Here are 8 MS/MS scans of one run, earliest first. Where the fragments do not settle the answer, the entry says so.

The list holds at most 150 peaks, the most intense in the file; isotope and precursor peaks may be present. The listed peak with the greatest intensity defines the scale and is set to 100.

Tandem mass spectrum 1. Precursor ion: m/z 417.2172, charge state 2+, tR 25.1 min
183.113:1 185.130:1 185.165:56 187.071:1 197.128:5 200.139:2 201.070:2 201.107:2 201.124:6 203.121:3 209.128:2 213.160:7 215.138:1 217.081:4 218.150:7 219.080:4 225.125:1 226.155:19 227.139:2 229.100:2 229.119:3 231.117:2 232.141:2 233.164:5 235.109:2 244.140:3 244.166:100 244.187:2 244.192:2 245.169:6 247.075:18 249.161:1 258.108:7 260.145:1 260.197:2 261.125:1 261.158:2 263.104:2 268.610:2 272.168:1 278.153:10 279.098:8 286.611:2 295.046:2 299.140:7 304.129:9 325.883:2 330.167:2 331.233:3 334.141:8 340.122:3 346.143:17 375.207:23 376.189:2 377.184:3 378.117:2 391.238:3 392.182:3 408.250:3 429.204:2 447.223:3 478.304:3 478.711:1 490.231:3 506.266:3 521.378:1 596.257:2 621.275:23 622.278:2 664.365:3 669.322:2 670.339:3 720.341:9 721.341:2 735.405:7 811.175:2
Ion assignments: a2 (185.17), internal MP-28 (201.11), internal VM-28 (203.12), b2 (213.16), internal MD-28 (219.08), y2-18 (226.16), y2-17 (227.14), internal MP (229.10), internal VM (231.12), y2 (244.17), y2 isotope (245.17), internal MD (247.08), internal VMD (346.14), y3 (375.21), internal MDM (378.12), y4 (490.23), y5 (621.28), y5 isotope (622.28), y6 (720.34), y6 isotope (721.34)
Best match: LVMDMPK
Conf.: confident, 98%
Modifications: none; Precursor mass error: +1.4 ppm; Bond coverage: 5 of 6; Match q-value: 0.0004

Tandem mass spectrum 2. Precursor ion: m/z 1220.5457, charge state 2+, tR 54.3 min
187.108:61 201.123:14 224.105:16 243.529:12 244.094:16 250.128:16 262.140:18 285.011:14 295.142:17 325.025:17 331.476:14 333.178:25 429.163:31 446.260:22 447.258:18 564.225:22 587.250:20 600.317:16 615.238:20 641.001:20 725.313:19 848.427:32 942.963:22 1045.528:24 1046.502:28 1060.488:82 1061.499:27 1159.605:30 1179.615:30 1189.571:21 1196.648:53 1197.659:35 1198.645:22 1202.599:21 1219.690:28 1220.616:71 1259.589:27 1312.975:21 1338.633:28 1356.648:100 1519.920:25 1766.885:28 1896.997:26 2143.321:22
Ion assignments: y2 (262.14), y3 (333.18), internal PDTD (429.16), y4 (446.26), internal PDTDW (615.24), y7 (848.43), y9 (1060.49), y9 isotope (1061.50), y12 (1259.59), y13-18 (1338.63), y13 (1356.65)
Best match: GQEGM(+15.99)TFSTQPAGAPDTDWLADK as its M+1 isotope
Conf.: probable, 90%
Modifications: oxidation on M5; Bond coverage: 7 of 22; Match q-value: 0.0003

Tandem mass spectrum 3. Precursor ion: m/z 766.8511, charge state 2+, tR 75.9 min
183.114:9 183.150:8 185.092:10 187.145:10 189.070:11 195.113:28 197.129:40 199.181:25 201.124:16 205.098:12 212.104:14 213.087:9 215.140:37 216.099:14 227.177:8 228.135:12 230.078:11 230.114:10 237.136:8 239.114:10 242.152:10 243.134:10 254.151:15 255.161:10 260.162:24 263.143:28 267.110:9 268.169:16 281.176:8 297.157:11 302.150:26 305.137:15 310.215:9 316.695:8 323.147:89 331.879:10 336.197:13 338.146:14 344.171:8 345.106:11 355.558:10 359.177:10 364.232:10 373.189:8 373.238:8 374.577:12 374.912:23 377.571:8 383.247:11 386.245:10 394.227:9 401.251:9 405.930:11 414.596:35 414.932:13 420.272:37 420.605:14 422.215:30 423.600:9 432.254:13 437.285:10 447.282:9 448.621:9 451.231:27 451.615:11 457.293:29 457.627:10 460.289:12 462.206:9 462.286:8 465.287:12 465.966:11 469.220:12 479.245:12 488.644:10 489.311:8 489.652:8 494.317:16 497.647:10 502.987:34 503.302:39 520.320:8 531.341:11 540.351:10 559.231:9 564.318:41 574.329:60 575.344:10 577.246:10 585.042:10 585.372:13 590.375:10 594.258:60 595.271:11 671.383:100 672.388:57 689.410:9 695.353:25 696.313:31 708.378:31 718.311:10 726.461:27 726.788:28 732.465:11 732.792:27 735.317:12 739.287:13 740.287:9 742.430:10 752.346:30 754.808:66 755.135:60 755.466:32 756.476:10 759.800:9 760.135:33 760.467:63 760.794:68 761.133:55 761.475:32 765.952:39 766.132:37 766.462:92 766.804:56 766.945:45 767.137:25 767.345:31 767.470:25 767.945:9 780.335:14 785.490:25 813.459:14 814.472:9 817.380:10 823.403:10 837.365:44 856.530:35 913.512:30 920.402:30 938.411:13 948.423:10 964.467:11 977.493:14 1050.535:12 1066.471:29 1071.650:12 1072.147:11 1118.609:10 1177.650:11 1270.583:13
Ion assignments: y2 (263.14), b3-18 (305.14), b3 (323.15), b4 (422.22), b5-17 (462.21), b6 (594.26), a7 (752.35), b7 (780.34), b8 (837.37), b9-18 (920.40), b9 (938.41), b10 (1066.47)
Best match: ANHVGDWGTQFGML
Conf.: confident, 99%
Modifications: none; Precursor mass error: -0.1 ppm; Bond coverage: 8 of 13; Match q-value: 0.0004

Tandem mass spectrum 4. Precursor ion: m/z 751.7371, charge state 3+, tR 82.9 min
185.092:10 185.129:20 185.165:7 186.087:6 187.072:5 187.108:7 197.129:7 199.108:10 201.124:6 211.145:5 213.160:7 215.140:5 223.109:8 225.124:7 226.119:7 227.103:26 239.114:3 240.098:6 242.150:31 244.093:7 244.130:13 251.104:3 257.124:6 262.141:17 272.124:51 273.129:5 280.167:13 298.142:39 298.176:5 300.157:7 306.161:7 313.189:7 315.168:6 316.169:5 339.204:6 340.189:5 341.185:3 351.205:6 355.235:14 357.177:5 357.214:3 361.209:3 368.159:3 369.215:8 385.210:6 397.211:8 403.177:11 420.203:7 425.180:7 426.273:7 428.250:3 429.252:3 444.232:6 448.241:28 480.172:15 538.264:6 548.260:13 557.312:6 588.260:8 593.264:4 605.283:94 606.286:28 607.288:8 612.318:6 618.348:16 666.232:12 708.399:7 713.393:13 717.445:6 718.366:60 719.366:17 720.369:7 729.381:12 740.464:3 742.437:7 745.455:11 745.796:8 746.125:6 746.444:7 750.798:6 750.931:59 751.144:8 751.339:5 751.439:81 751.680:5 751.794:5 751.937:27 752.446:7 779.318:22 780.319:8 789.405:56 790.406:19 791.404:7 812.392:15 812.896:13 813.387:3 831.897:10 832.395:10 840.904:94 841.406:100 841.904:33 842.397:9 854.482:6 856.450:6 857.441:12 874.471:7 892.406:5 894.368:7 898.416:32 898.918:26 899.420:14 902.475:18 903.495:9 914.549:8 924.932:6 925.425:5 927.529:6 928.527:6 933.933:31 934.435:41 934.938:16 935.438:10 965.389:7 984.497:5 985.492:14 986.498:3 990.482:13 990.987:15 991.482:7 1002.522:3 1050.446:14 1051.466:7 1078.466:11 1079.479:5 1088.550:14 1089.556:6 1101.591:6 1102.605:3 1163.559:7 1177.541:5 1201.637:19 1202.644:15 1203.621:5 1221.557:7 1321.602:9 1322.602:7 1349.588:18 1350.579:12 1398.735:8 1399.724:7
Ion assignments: b2-17 (225.12), b2 (242.15), y2-18 (244.13), y2 (262.14), b3 (355.24), y3 (361.21), b4 (426.27), y4 (448.24), b5 (557.31), y6 (618.35), y7-17 (729.38), b8 (854.48), y8-18 (856.45), y8-17 (857.44), y8 (874.47), y9-17 (985.49), y9-17 isotope (986.50), y9 (1002.52), y10 (1101.59), y13 (1398.74)
Best match: LQLAMPSLPEAVQQQGISVDK as its M+1 isotope
Conf.: confident, 99%
Modifications: none; Bond coverage: 12 of 20; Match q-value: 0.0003

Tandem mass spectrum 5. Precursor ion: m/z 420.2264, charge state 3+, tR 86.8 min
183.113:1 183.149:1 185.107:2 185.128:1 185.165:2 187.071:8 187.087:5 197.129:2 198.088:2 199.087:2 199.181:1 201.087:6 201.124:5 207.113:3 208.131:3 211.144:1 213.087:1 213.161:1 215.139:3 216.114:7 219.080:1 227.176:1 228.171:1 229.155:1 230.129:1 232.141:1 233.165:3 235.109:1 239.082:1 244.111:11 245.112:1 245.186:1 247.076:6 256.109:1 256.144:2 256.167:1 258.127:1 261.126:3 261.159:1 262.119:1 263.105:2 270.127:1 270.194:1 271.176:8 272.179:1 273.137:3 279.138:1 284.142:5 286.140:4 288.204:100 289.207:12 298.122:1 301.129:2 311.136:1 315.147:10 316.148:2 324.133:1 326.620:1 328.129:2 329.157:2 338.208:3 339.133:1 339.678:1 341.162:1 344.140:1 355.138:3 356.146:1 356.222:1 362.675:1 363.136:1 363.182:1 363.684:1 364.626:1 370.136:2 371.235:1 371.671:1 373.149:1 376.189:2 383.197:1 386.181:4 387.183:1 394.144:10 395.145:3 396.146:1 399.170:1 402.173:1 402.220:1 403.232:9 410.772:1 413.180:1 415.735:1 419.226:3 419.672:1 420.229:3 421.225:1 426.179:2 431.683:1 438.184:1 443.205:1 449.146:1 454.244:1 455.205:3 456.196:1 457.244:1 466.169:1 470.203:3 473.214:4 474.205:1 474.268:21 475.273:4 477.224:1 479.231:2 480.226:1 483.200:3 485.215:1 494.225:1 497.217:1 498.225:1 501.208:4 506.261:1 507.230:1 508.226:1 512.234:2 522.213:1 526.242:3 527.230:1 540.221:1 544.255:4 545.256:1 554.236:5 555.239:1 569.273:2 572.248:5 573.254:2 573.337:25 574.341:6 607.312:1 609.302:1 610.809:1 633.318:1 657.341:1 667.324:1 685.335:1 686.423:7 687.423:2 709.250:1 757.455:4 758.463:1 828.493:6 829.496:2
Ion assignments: internal AI (185.13), internal IV-28 (185.17), b2 (187.07), internal IV (213.16), internal AAI (256.17), y2-18 (270.19), y2-17 (271.18), y2-17 isotope (272.18), internal VAD (286.14), y2 (288.20), y2 isotope (289.21), internal GWA (315.15), internal GWA isotope (316.15), internal EGW-18 (355.14), internal EGW (373.15), internal GWAA (386.18), internal GWAA isotope (387.18), y3 (403.23), y4-17 (457.24), a5 (473.21), y4 (474.27), y4 isotope (475.27), b5-18 (483.20), b5 (501.21), a6 (544.26), a6 isotope (545.26), b6-18 (554.24), b6-18 isotope (555.24), b6 (572.25), b6 isotope (573.25), y5 (573.34), y5 isotope (574.34), a7 (657.34), b7-18 (667.32), b7 (685.34), y6 (686.42), y6 isotope (687.42), y7 (757.46), y7 isotope (758.46), y8 (828.49), y8 isotope (829.50)
Best match: GEGWAAIVADLR as its M+1 isotope
Conf.: confident, 99%
Modifications: none; Bond coverage: 8 of 11; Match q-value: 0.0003

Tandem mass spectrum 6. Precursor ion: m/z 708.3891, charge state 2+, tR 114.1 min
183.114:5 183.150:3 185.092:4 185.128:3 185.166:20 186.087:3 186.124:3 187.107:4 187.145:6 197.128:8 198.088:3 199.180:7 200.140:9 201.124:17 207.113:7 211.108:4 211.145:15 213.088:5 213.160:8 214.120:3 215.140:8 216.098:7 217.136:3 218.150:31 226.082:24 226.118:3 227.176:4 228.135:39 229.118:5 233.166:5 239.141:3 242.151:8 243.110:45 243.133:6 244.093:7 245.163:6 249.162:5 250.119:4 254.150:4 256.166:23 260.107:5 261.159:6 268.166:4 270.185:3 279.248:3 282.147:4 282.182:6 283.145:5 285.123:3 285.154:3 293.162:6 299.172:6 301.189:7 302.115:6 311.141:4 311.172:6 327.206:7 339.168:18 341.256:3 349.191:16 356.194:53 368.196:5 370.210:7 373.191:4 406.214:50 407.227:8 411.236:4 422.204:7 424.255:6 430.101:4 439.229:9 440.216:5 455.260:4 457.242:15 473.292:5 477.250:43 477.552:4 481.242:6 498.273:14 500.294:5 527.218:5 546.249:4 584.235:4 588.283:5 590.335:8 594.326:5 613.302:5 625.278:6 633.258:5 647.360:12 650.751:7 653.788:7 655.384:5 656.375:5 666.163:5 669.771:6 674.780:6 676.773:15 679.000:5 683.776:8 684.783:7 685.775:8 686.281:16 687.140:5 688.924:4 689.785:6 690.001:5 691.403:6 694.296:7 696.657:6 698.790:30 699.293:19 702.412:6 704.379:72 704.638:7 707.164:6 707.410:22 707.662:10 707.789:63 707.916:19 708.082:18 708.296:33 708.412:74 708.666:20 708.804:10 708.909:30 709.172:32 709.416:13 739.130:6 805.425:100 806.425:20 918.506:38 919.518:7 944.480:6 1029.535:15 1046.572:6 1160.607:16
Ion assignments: internal LA (185.13), internal LT-28 (187.15), internal LT-18 (197.13), internal TGG-18 (198.09), y2-18 (200.14), y2-17 (201.12), internal LT (215.14), internal TGG (216.10), y2 (218.15), internal IN (228.14), internal QL (242.15), internal NQ (243.11), b2 (256.17), internal AGM (260.11), internal GGLA (299.17), y3 (349.19), internal INQ (356.19), b3 (370.21), internal LAGM (373.19), y4 (406.21), internal NQLT (457.24), y5 (477.25), b4-17 (481.24), b4 (498.27), y6 (590.34), b5-17 (594.33), y7 (647.36), y8 (704.38), y9 (805.43), y9 isotope (806.43), y10 (918.51), y11-17 (1029.54), y11 (1046.57), y12 (1160.61)
Best match: (+43.01)-VINQLTGGLAGMAK
Conf.: likely, 75%

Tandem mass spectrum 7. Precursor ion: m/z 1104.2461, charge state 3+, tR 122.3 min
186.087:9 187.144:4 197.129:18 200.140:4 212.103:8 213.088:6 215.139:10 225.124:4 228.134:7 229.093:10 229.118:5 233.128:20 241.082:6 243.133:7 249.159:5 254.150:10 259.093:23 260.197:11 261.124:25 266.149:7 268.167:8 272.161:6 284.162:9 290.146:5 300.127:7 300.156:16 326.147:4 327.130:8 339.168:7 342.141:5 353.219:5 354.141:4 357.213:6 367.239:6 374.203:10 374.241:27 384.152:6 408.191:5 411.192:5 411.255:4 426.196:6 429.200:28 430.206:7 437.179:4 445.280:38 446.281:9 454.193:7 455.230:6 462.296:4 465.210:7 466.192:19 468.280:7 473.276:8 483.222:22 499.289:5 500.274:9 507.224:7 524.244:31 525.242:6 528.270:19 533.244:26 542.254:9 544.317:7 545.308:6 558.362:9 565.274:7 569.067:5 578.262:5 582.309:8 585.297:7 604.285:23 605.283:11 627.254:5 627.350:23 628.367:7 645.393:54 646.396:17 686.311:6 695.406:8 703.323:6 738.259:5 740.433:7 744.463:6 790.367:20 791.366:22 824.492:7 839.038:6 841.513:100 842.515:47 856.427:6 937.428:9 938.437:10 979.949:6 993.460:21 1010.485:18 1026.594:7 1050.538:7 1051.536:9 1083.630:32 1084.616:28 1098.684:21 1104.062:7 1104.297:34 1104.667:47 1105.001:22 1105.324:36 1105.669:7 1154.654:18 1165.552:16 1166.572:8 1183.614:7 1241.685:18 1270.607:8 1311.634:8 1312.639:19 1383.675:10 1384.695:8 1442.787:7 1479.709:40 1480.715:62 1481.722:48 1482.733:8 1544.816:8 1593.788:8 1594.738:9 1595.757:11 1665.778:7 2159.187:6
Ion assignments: internal AGG (186.09), internal VGP (254.15), y2 (260.20), internal PVS-18 (266.15), a3 (272.16), internal PVS (284.16), b3 (300.16), internal PN(+0.98)N (327.13), y3-17 (357.21), y3 (374.24), internal GPN(+0.98)N (384.15), b4-18 (411.19), b4 (429.20), b4 isotope (430.21), y4 (445.28), y4 isotope (446.28), internal PVSLA (468.28), internal VPYI (473.28), a5 (500.27), b5 (528.27), internal PYIVA (544.32), y5 (558.36), b6 (585.30), y6-17 (628.37), y6 (645.39), y6 isotope (646.40), y7 (744.46), y8-17 (824.49), y8 (841.51), y8 isotope (842.52), b10-17 (993.46), b10 (1010.49), y10 (1026.59), y11 (1083.63), y12 (1154.65), y13 (1241.69), b12 (1270.61), b13 (1383.68), y15 (1442.79)
Best match: GIEEVGPN(+0.98)NVPYIVATITSNSAGGQPVSLANLK
Conf.: likely, 65%
Competing matches: GIEEVGPNN(+0.98)VPYIVATITSNSAGGQPVSLANLK [unlikely, 30%]
Same sequence; the site is what is uncertain.

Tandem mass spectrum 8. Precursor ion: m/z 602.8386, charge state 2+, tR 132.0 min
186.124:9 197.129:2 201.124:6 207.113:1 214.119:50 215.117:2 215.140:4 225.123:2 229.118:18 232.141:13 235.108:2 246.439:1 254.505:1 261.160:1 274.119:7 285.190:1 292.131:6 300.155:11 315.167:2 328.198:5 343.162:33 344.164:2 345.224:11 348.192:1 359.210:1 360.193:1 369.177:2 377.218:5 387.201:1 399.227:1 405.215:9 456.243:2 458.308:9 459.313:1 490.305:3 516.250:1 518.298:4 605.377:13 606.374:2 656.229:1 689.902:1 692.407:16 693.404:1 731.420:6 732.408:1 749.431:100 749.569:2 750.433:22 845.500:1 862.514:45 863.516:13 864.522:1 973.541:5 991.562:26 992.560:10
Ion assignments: a2 (186.12), internal VE-28 (201.12), internal SF-28 (207.11), b2 (214.12), y2-17 (215.12), internal VE (229.12), y2 (232.14), internal SF (235.11), internal FL (261.16), internal GSF-18 (274.12), internal GSF (292.13), internal EIG (300.16), a3 (315.17), y3-17 (328.20), b3 (343.16), b3 isotope (344.16), y3 (345.22), internal SFL (348.19), internal VEIG (399.23), internal IGSF (405.22), b4 (456.24), y4 (458.31), y4 isotope (459.31), y5 (605.38), y6 (692.41), y6 isotope (693.40), y7-18 (731.42), y7-17 (732.41), y7 (749.43), y7 isotope (750.43), y8 (862.51), y8 isotope (863.52), y8 2nd isotope (864.52), b9 (973.54), y9 (991.56), y9 isotope (992.56)
Best match: (+43.01)-AVEIGSFLLGR
Conf.: probable, 85%
Modifications: carbamylation on the N-terminus; Precursor mass error: +1.2 ppm; Bond coverage: 8 of 10; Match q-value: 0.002

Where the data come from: Recorded for this sample: organism: Escherichia coli prey with Bdellovibrio bacteriovorus predator; strain: B. bacteriovorus HD100 Δbd0875 on E. coli S17-1; material: empty bdelloplasts enriched by Percoll gradient; genotype: predator deletion of bd0875 (MIDAS adhesin). Digestion: trypsin. MS instrument: Q Exactive | fragmentation: HCD.